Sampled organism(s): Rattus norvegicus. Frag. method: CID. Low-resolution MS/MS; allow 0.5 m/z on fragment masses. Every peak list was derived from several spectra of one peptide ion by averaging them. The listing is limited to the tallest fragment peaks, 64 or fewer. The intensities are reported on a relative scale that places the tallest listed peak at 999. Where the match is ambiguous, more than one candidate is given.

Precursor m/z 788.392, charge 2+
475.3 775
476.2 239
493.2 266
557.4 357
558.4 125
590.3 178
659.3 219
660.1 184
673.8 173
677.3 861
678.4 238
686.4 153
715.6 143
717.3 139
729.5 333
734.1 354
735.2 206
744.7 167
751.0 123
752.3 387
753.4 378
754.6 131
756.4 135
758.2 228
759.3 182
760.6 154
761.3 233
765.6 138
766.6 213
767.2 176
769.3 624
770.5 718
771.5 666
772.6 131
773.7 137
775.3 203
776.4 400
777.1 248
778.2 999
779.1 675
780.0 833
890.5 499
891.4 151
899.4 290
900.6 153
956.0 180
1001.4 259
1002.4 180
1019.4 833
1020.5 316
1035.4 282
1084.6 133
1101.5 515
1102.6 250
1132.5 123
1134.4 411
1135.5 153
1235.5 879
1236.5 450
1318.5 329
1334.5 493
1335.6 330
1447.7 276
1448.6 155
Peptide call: KLVTDENVSDNWR
Confidence: 99%
Alternatives: none found
Share of listed intensity explained: 48% | Cleavages seen: 10 of 12 | Protein: Low molecular weight phosphotyrosine protein phosphatase (Acp1, P41498) | Location: 29-41 | Stretches of unproven order: N11-R13
Ions assigned: [(1235.5, "y10"), (677.3, "y5"), (1019.4, "y8"), (475.3, "y3"), (1101.5, "b10"), (890.5, "y7"), (1334.5, "y11"), (1236.5, "y10+i"), (1134.4, "y9"), (776.4, "y6"), (557.4, "b5"), (1335.6, "y11+i"), (1020.5, "y8+i"), (899.4, "b8"), (1447.7, "y12"), (1001.4, "y8-H2O"), (1102.6, "b10+i"), (476.2, "y3+i"), (678.4, "y5+i"), (1002.4, "y8-H2O+i"), (590.3, "y4"), (1448.6, "y12+i"), (1135.5, "y9+i"), (900.6, "b8+i"), (686.4, "b6"), (891.4, "y7+i"), (1084.6, "b10-NH3"), (558.4, "b5+i")]